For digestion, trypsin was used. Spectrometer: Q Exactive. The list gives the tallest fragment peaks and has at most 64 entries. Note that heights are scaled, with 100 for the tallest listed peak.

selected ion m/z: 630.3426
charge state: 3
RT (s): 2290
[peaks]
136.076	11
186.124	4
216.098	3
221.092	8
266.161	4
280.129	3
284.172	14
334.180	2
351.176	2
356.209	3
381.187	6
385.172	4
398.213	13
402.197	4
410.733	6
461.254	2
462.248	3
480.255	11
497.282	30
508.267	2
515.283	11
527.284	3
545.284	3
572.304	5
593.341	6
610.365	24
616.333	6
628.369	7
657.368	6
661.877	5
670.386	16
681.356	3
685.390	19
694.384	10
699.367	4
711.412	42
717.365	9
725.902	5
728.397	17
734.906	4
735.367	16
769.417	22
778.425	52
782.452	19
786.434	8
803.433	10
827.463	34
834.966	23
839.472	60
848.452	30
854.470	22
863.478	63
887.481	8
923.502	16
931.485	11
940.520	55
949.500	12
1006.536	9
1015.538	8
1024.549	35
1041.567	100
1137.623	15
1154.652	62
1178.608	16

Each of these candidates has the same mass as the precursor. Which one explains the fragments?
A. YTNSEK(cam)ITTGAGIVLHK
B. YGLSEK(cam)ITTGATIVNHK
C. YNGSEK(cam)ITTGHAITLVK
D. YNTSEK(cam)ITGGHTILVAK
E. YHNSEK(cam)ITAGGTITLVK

B; YGLSEK(cam)ITTGATIVNHK. b and y ions that find a matching peak: 3 for A, 23 for B, 1 for C, 1 for D and 1 for E.

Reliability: 90%
Peak annotations:
136.076,Imm-Y
221.092,b2
266.161,y2-H2O
284.172,y2
334.180,b3
351.176,VNH internal
356.209,y6++
381.187,y3-NH3
398.213,y3
402.197,SEK(cam) internal
462.248,y9-NH3++
480.255,y4-NH3
497.282,y4
515.283,LSEK(cam) internal
545.284,b10-H2O++
593.341,y5-NH3
610.365,y5
661.877,y12-NH3++
670.386,y12++
694.384,y6-NH3
711.412,y6
725.902,y13-H2O++
734.906,y13++
735.367,b6
769.417,y14-H2O++
778.425,y14++
782.452,y7
803.433,b15++
834.966,y15++
839.472,y8
848.452,b7
854.470,y16-H2O++
863.478,y16++
923.502,y9-NH3
931.485,b8-H2O
940.520,y9
949.500,b8
1024.549,y10-NH3
1041.567,y10
1137.623,y11-NH3
1154.652,y11
1178.608,b11